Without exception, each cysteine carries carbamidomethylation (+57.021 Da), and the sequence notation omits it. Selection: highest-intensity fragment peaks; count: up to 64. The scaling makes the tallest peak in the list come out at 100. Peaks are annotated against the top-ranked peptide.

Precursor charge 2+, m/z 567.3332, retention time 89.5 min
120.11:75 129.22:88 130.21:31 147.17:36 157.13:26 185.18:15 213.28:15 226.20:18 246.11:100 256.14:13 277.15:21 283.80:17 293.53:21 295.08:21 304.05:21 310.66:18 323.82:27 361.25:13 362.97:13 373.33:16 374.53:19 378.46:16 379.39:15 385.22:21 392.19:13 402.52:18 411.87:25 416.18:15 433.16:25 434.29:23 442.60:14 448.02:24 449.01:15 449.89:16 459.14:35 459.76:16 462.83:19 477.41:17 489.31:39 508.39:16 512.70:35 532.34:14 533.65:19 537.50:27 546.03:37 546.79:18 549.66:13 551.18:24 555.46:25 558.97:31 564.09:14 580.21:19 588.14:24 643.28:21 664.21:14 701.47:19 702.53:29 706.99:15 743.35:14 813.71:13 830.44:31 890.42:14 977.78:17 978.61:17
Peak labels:
147.17  y1
246.11  y2
361.25  y3
489.31  y4
588.14  y5
701.47  y6
830.44  y7
157.13  b1
304.05  b2
433.16  b3
546.03  b4
129.22  a1 or y1-H2O
120.11  imm F
Peptide candidates:
  [Carbamyl]-LFELVKDVK: 90%
Modified residues: carbamylation on the N-terminus
Precursor mass error: +2.3 ppm
Matched intensity: 35%
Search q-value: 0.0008
Observed mass: 1132.652 Da

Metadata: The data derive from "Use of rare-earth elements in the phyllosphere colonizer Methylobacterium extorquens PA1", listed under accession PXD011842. The sample was obtained from Methylorubrum extorquens PA1. Sample conditions: strain: PA1; material: bacterial cells; setting: in planta (Arabidopsis thaliana phyllosphere). Proteolysis: trypsin. Spectra from Orbitrap Fusion, fragmentation method HCD. Fragment tolerance: 0.5 m/z.